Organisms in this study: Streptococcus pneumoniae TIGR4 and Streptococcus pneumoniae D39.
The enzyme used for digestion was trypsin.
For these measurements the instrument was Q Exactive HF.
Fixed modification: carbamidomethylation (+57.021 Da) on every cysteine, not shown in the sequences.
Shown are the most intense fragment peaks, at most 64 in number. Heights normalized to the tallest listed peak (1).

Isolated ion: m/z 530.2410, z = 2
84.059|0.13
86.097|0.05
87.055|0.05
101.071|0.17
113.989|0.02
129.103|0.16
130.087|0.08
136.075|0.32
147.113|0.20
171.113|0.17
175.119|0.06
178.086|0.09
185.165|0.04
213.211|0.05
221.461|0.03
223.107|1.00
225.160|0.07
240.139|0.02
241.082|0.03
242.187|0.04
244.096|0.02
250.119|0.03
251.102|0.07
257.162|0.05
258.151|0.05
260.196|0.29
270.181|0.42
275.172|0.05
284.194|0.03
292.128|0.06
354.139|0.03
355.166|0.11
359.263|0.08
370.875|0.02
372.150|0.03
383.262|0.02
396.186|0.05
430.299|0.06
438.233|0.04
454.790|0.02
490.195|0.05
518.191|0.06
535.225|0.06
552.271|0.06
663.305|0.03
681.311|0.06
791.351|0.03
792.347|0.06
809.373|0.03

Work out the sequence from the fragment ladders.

The 2+ precursor ion, m/z 530.2410, has neutral mass 1058.467 Da.

y series, read from the C-terminus, starting from water plus a proton (19.018):
y1 147.113: +128.095 = K
y2 275.172: +128.059 = Q
y3 438.233: +163.061 = Y
y4 552.271: +114.038 = N
y5 681.311: +129.040 = E
y6 809.373: +128.062 = Q
From the last y ion up to MH+: 250.10 = a gap that may be S + Y (this step gives no order)

These steps get as far as {250.10}QENYQK, leaving the gaps open.

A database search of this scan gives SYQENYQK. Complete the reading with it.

250.10 Da is SY, whose residues add up to 250.095.
Peptide mass: 1058.467 Da (calculated).

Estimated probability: 0.99
Fragment ions: 87.055: imm. N | 101.071: imm. Q | 129.103: y1-H2O | 130.087: y1-NH3 | 136.075: imm. Y | 147.113: y1 | 223.107: a2 | 251.102: b2 | 275.172: y2 | 292.128: internal YQ | 354.139: internal QEN-H2O | 372.150: internal QEN | 396.186: y6-H2O 2+ | 438.233: y3 | 490.195: b4-H2O | 552.271: y4 | 663.305: y5-H2O | 681.311: y5 | 792.347: y6-NH3 | 809.373: y6